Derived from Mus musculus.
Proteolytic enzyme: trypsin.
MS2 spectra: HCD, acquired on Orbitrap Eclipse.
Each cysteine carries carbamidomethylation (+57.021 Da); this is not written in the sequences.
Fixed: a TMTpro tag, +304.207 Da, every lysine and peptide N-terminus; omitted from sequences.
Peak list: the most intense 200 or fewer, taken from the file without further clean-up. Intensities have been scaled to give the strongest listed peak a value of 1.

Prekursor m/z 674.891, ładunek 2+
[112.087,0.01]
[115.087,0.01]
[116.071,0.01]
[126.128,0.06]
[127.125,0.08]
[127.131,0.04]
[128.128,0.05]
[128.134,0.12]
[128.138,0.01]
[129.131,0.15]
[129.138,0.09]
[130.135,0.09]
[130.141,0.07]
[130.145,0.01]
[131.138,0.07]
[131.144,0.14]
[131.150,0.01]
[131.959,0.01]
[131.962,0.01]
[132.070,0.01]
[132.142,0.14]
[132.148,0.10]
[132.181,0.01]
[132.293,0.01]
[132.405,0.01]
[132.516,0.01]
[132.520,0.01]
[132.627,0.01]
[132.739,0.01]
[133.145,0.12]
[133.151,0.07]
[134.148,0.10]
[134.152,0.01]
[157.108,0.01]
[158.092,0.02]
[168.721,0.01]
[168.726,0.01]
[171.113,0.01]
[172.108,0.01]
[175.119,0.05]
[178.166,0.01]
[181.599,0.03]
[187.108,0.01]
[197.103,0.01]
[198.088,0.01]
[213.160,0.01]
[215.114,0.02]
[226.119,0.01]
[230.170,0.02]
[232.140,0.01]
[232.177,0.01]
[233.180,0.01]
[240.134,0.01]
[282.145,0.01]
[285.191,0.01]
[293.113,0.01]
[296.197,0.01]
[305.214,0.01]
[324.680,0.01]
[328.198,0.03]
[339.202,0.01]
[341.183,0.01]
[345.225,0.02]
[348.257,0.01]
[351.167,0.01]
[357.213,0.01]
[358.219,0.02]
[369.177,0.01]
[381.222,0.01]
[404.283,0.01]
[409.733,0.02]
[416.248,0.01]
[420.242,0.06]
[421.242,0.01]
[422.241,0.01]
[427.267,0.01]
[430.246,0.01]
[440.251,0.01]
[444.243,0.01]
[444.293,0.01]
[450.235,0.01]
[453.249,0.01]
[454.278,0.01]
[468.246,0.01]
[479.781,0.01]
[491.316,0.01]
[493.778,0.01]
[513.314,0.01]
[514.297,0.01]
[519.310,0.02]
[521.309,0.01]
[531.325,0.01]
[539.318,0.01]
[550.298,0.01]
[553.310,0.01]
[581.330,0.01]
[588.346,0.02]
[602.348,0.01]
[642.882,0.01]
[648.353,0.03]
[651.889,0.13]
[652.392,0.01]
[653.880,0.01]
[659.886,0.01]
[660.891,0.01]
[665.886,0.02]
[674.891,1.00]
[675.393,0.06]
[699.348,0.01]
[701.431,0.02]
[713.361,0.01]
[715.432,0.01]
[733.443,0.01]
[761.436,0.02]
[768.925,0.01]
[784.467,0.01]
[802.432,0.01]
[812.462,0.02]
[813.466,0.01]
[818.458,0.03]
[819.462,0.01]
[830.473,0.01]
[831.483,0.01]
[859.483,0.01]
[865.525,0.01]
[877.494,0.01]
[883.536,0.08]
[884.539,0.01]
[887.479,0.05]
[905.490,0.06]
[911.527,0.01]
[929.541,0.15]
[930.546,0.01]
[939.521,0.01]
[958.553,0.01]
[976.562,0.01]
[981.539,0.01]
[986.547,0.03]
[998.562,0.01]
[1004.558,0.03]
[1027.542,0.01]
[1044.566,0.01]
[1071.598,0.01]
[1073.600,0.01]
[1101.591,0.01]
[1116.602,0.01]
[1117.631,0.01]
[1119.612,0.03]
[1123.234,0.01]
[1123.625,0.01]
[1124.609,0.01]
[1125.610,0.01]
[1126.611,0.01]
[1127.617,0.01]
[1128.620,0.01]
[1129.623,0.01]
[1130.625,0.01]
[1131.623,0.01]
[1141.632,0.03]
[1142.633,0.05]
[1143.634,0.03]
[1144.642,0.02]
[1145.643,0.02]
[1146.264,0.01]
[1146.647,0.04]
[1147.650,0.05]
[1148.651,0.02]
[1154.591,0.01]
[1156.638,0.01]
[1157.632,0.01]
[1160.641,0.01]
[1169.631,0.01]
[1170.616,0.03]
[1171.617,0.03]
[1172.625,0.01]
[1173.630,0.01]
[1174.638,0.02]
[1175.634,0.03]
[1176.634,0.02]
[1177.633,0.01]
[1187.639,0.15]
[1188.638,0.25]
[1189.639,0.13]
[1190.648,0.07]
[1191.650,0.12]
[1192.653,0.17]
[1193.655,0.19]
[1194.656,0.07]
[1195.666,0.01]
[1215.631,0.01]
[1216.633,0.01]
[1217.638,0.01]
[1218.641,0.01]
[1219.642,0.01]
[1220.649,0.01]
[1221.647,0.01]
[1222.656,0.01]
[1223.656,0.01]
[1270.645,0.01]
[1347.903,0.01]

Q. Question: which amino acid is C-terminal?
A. Arginine (R).

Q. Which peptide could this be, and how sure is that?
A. {"DVT[Formyl]LGSVLGR": 0.90}

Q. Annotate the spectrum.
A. 674.891 [p++], 929.541 [y9+], 129.131 [reporter ion], 131.144 [reporter ion], 132.142 [reporter ion], 128.134 [reporter ion], 133.145 [reporter ion], 134.148 [reporter ion], 132.148 [reporter ion], 130.135 [reporter ion], 129.138 [reporter ion], 127.125 [reporter ion], 131.138 [reporter ion], 130.141 [reporter ion], 133.151 [reporter ion], 905.490 [b6+], 126.128 [reporter ion], 420.242 [b1+], 675.393 [p++ M+1], 175.119 [y1+], 128.128 [reporter ion], 887.479 [b6-H2O+], 127.131 [reporter ion], 1004.558 [b7+], 818.458 [b5+], 648.353 [b3+], 986.547 [b7-H2O+], 328.198 [y3-NH3+], 588.346 [y6+], 519.310 [b2+], 158.092 [y1-NH3+], 215.114 [y2-NH3+], 761.436 [b4+], 665.886 [p-H2O++], 812.462 [y8-H2O+], 345.225 [y3+], 701.431 [y7+], 232.140 [y2+], 930.546 [y9+ M+1], 444.293 [y4+], 305.214 [intact tag], 830.473 [y8+], 976.562 [a7+], 877.494 [a6+], 112.087 [Imm-R-NH3], 531.325 [y5+], 733.443 [a4+], 357.213 [internal LGSV], 911.527 [y9-H2O+], 491.316 [a2+], 157.108 [y1-H2O+], 513.314 [y5-H2O+], 134.152 [reporter ion], 421.242 [b1+ M+1], 819.462 [b5+ M+1], 427.267 [y4-NH3+], 831.483 [y8+ M+1], 128.138 [reporter ion], 131.150 [reporter ion], 130.145 [reporter ion], 813.466 [y8-H2O+ M+1], 514.297 [y5-NH3+]

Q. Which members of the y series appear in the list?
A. y1, y2, y3, y4, y5, y6, y7, y8 and y9.

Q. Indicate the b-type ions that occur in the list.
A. b1, b2, b3, b4, b5, b6 and b7.

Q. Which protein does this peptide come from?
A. Peroxisomal acyl-coenzyme A oxidase 1 (Acox1, Q9R0H0), residues 614 to 623 (other genes whose proteins hold it: 1).